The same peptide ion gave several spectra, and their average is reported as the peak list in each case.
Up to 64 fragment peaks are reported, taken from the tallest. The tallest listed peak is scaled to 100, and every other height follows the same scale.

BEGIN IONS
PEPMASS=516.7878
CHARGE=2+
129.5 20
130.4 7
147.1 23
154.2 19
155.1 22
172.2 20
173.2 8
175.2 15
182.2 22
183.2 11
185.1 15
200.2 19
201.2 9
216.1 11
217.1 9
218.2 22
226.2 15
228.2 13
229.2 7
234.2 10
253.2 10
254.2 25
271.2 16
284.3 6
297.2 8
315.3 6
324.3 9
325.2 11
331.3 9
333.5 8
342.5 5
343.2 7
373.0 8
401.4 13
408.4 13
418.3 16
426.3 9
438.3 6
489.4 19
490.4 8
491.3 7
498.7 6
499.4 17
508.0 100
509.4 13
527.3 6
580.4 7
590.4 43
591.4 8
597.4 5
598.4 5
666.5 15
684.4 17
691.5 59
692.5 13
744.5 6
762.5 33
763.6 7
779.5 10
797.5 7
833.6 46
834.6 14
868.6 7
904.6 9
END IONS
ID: QAAATTASLAK (confidence 99%)
Mods: none | Formula: C43H77N13O16 | Monoisotopic mass: 1031.5611 Da | Intensity explained: 66% | Backbone bonds with an ion: 10 of 10 | Residues whose order the peaks leave open: none
Ion assignments: {"p-H2O++": 508.0, "y7": 691.5, "y9": 833.6, "y6": 590.4, "y8": 762.5, "b3-NH3": 254.2, "y1": 147.1, "y2": 218.2, "b2-H2O": 182.2, "a2": 172.2, "y5": 489.4, "b2": 200.2, "b8-H2O": 684.4, "b3": 271.2, "y4": 418.3, "y9 13C": 834.6, "y4-NH3": 401.4, "y7 13C": 692.5, "b4-NH3": 325.2, "b3-H2O": 253.2, "b5-NH3": 426.3, "y3": 331.3, "y10": 904.6, "b4-H2O": 324.3, "y5 13C": 490.4, "y6 13C": 591.4, "y8 13C": 763.6, "b9-H2O": 797.5, "b10-H2O": 868.6, "b6-NH3": 527.3, "y8-H2O": 744.5, "b7-NH3": 598.4, "b7-H2O": 597.4}

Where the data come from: The sample under study is from Zea mays. Peptides were fragmented with HCD. Fragments were measured at unit resolution, so match them within 0.5 m/z.